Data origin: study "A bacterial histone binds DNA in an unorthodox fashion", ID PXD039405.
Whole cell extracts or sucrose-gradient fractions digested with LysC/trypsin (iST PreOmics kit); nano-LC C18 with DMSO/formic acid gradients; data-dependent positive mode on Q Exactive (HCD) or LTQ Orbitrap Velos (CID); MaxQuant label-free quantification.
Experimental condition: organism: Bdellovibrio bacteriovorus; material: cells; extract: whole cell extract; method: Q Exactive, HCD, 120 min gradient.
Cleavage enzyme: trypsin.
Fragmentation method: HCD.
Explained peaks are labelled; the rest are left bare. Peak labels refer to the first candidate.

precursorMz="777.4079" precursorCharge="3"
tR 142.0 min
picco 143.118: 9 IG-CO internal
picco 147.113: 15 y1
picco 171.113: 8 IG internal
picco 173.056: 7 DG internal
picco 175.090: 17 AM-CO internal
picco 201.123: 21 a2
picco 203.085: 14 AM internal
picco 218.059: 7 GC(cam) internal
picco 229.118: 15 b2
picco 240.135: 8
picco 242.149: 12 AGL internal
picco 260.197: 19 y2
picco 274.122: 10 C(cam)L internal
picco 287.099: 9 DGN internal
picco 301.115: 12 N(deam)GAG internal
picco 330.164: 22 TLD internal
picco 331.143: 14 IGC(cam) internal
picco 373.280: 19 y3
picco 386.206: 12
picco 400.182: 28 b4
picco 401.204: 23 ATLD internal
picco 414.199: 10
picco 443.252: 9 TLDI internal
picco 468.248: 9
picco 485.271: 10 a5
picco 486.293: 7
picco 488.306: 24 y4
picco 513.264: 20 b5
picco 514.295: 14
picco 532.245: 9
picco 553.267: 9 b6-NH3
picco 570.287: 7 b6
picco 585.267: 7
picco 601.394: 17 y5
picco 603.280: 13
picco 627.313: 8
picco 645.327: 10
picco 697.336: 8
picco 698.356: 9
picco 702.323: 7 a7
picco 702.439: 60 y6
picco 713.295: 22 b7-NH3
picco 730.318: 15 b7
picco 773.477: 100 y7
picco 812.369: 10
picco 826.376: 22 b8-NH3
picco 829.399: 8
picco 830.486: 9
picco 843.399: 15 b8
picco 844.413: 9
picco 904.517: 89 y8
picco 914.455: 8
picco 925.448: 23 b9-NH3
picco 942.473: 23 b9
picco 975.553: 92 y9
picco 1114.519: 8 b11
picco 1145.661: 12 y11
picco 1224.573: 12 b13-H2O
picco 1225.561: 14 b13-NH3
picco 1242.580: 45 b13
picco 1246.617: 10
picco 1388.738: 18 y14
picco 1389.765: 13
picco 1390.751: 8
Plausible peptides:
  LDGNIGC(cam)LVN(deam)GAGLAMATLDIIK: 95%
PTMs: carbamidomethylation on C7 and deamidation on N10
Precursor error: -0.1 ppm
Matched intensity: 83%
Bond coverage: 19 of 22
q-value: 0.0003
Order not fixed by the main ion series: L1-D2, G3-N4, N10-G11